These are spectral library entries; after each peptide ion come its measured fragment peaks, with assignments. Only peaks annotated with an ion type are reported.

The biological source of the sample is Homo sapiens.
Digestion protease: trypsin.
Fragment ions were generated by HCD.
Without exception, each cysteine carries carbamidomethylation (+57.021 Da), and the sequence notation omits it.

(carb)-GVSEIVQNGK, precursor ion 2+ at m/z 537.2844
m=129.102;h=42.53 = y1-H2O
m=130.086;h=9.02 = y1-NH3
m=147.113;h=18.93 = y1
m=172.108;h=21.24 = a2
m=185.165;h=17.22 = internal IV-CO
m=186.124;h=4.75 = y2-H2O
m=187.108;h=5.52 = y2-NH3
m=189.087;h=22.31 = internal SE-CO
m=199.071;h=19.10 = internal SE-H2O
m=200.103;h=57.03 = b2
m=204.134;h=22.68 = y2
m=213.160;h=8.66 = internal IV
m=215.139;h=4.91 = internal EI-CO
m=217.082;h=44.12 = internal SE
m=228.134;h=15.11 = internal VQ
m=243.109;h=8.35 = internal QN
m=243.134;h=6.27 = internal EI
m=269.124;h=59.42 = b3-H2O
m=287.135;h=17.13 = b3
m=300.130;h=5.22 = internal QNG
m=301.150;h=18.02 = y3-NH3
m=312.155;h=6.52 = internal SEI-H2O
m=318.177;h=73.88 = y3
m=330.166;h=32.86 = internal SEI
m=341.218;h=7.69 = internal IVQ
m=342.176;h=5.14 = internal VQN
m=398.167;h=43.99 = b4-H2O
m=416.177;h=15.50 = b4
m=428.225;h=28.69 = y4-H2O
m=429.209;h=59.67 = y4-NH3
m=429.233;h=10.47 = internal VSEI
m=446.235;h=54.69 = y4
m=511.248;h=5.40 = b5-H2O
m=528.277;h=14.73 = precursor-H2O++
m=529.260;h=5.99 = b5
m=545.304;h=100.00 = y5
m=641.361;h=10.69 = y6-NH3
m=658.388;h=69.97 = y6
m=769.422;h=9.00 = y7-H2O
m=787.431;h=23.63 = y7
m=857.434;h=10.78 = y8-NH3
m=874.462;h=49.51 = y8
How sure: confident, 99%

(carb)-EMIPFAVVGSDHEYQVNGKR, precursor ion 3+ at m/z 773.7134
m=120.081;h=16.19 = imm F
m=136.076;h=32.47 = imm Y
m=145.061;h=12.34 = a1
m=173.056;h=97.85 = b1
m=175.119;h=22.96 = y1
m=217.133;h=18.70 = internal PF-CO
m=228.134;h=5.02 = internal QV
m=245.128;h=24.70 = internal PF
m=276.101;h=7.02 = a2
m=304.096;h=56.65 = b2
m=316.165;h=51.17 = internal PFA
m=415.233;h=32.68 = internal PFAV
m=417.181;h=6.61 = b3
m=474.278;h=6.84 = y4
m=488.248;h=8.57 = y8-H2O++
m=565.787;h=5.39 = y9++
m=573.346;h=9.42 = y5
m=695.327;h=25.91 = y12++
m=701.403;h=6.38 = y6
m=744.864;h=25.47 = y13++
m=767.705;h=5.00 = precursor-H2O+++
m=794.398;h=20.86 = y14++
m=821.401;h=6.38 = y15-NH3++
m=829.916;h=35.42 = y15++
m=864.472;h=19.31 = y7
m=903.449;h=28.42 = y16++
m=942.969;h=9.74 = y17-H2O++
m=951.975;h=100.00 = y17++
m=993.502;h=12.13 = y8
m=1130.575;h=26.54 = y9
m=1245.597;h=7.46 = y10
m=1332.619;h=12.80 = y11
m=1389.650;h=53.56 = y12
m=1488.717;h=47.26 = y13
m=1587.778;h=10.09 = y14
m=1658.821;h=12.21 = y15
How sure: confident, 99%